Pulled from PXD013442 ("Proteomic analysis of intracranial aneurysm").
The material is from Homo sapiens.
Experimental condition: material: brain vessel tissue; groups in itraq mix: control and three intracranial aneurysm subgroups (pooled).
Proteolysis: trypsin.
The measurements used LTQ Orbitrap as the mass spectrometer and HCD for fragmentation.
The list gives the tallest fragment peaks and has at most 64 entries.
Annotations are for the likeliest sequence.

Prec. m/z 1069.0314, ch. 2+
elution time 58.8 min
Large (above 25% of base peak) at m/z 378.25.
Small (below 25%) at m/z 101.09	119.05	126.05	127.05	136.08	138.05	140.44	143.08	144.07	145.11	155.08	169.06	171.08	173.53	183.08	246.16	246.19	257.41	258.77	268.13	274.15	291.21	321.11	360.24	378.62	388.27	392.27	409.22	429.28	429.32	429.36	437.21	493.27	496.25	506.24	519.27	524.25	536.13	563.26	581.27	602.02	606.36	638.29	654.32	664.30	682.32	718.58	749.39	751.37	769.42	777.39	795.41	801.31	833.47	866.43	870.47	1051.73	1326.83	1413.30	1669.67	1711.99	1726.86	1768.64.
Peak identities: [(291.21, "y1+"), (378.25, "y2+"), (493.27, "y3+"), (606.36, "y4+"), (769.42, "y5+"), (870.47, "y6+"), (274.15, "b1+"), (437.21, "b2+"), (524.25, "b3+"), (581.27, "b4+"), (682.32, "b5+"), (795.41, "b6+"), (866.43, "b7+"), (360.24, "y2-H2O+"), (519.27, "y8-H2O++"), (506.24, "b3-H2O+"), (563.26, "b4-H2O+"), (664.30, "b5-H2O+"), (777.39, "b6-H2O+"), (246.16, "a1+"), (409.22, "a2+"), (496.25, "a3+"), (654.32, "a5+"), (136.08, "Imm-Y"), (145.11, "tag ion")]
ID: [+144.1021]-EYSGTIASEANTYLN[+0.9840]SK[+144.1021]
Match confidence: 0.99
Alternatives: -
PTMs: an iTRAQ 4-plex tag on the N-terminus, deamidation on N15 and an iTRAQ 4-plex tag on K17
Calculated monoisotopic mass: 2136.0466 Da
Share of listed intensity explained: 72%
Cleavages seen: 13 of 16
From protein: Apolipoprotein B-100 (APOB, P04114)
Residues: 3508-3524
Measured neutral mass: 2136.048 Da